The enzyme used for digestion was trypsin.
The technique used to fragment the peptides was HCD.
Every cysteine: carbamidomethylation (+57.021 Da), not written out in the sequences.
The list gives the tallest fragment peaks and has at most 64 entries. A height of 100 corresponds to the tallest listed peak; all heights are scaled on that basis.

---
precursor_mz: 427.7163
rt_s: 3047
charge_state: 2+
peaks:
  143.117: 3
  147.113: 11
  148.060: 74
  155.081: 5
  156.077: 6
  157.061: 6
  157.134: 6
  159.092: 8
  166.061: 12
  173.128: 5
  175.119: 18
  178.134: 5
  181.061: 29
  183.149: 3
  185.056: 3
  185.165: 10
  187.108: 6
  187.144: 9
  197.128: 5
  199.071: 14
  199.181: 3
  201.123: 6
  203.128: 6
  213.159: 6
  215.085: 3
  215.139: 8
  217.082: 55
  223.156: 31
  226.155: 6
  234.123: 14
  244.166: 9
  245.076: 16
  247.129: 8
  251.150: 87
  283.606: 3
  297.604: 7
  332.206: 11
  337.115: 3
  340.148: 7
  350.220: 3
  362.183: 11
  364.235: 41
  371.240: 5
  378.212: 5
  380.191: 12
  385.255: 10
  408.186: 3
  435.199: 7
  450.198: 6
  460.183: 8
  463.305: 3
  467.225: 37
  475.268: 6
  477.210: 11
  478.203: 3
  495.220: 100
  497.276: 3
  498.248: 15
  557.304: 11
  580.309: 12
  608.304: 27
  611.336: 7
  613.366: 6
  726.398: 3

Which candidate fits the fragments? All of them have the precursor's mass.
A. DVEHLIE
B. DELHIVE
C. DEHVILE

It is B, DELHIVE. b and y ions matched in the spectrum: 1 for A, 6 for B and 2 for C.

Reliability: probable, 95%
Ions assigned:
- 495.220: b4+
- 148.060: y1+
- 217.082: a2+
- 364.235: internal LHI
- 467.225: a4+
- 608.304: b5+
- 245.076: b2+
- 380.191: internal ELH
- 580.309: a5+
- 477.210: b4-H2O+
- 362.183: internal ELH-H2O
- 247.129: y2+
- 340.148: b3-H2O+
- 350.220: internal HIV
- 497.276: y4+
- 463.305: internal LHIV